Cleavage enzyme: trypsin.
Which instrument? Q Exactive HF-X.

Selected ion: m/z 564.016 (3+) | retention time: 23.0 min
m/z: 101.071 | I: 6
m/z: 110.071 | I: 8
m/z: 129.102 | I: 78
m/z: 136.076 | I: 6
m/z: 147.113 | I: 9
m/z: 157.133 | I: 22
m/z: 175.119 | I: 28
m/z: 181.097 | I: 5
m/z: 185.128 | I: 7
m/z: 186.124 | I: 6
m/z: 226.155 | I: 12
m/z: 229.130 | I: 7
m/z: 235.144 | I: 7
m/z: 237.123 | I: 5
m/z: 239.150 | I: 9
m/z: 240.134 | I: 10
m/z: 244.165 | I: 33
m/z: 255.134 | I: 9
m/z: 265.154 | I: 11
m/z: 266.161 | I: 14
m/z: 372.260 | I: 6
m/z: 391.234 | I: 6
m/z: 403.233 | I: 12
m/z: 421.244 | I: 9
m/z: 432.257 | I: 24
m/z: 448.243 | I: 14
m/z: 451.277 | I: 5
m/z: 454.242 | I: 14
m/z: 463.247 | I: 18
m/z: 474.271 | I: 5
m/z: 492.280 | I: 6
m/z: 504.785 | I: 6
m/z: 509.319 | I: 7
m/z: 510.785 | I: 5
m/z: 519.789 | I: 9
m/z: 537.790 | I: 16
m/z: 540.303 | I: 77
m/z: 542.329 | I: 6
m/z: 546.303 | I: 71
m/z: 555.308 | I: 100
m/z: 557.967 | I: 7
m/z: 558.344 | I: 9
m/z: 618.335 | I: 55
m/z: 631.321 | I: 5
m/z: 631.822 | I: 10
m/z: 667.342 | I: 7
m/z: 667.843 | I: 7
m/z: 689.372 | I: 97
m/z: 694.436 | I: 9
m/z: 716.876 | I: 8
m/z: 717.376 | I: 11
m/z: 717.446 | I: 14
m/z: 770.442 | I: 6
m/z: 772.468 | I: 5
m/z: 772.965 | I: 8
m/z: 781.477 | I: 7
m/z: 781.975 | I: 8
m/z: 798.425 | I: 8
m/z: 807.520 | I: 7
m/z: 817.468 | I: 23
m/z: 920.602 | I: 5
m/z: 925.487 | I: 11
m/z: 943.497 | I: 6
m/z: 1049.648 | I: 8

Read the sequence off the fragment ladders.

Converting the precursor at m/z 564.016 (3+) to neutral mass gives 1689.026 Da.

The y ions, taken from the C-terminus, build up from water plus a proton (19.018):
y1 147.113: +128.095 = K
y2 244.165: +97.052 = P
y3 372.260: +128.095 = K
y4 509.319: +137.059 = H
y5 694.436: +185.117 = K(+57.02)
y6 807.520: +113.084 = L/I
y7 920.602: +113.082 = L/I
y8 1049.648: +129.046 = E
Last y -> MH+ (whole peptide): 640.39 = a gap, left open

b ions, from the N-terminus, starting at a proton (1.007):
b 542.329: +541.322 = a gap, left open
b 770.442: +228.113 = possibly D + L/I, or E + V, or M + P

Across the two ladders, b 542.329 to the complement of y 1049.648: 99.06 = V

Sequence with mass gaps: (541.322 Da)VELLK[+57.0215]HKPK. L is written for L/I.

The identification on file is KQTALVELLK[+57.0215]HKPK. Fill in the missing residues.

541.322: KQTAL, 541.322 by calculation
The whole peptide comes to 1689.030 Da, against 1689.026 measured.

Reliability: 85%
Peak labels: 147.113 [y1], 244.165 [y2], 372.260 [y3], 509.319 [y4], 694.436 [y5], 807.520 [y6], 920.602 [y7], 1049.648 [y8], 717.446 [y12++], 781.477 [y13++], 542.329 [b5], 770.442 [b7], 772.468 [b13++], 129.102 [y1-H2O], 226.155 [y2-H2O], 772.965 [y13-NH3++], 239.150 [b2-H2O], 240.134 [b2-NH3], 558.344 [prec-NH3+++], 101.071 [Q immonium], 110.071 [H immonium], 781.975 [y13++ M+1]